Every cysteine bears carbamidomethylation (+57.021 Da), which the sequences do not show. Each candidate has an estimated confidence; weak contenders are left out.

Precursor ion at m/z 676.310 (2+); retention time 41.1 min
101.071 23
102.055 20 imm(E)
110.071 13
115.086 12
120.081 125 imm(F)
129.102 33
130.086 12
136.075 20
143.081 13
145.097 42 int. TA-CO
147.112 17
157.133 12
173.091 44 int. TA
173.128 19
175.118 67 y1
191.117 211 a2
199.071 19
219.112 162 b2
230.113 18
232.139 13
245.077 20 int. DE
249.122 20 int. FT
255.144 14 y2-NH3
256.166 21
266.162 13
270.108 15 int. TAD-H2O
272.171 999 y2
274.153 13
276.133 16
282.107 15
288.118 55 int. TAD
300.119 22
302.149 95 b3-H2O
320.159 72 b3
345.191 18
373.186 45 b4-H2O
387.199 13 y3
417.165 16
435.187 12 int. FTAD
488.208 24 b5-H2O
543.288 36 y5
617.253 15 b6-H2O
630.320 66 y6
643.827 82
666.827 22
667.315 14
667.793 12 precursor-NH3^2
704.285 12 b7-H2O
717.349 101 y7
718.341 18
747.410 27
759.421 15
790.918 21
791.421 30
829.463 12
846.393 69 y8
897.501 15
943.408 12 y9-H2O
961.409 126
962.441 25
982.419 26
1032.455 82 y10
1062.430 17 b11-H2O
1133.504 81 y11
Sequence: AFTADESSGVDPR, confident, 99%
Bond coverage: 9 of 12
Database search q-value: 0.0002
Neutral mass: 1350.605 Da

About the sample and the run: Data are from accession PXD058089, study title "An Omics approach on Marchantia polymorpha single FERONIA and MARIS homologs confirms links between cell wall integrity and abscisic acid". Organism: Marchantia polymorpha. The sample: run type: fraction series; material: thallus with rhizoids; pooled conditions: Tak-1, Tak-2, Mpfer-1, Mpmri-1; extract: strong cation exchange fractionation; fraction: SCX fraction 5. Proteolysis was carried out with trypsin. Setup: Q Exactive Plus, HCD.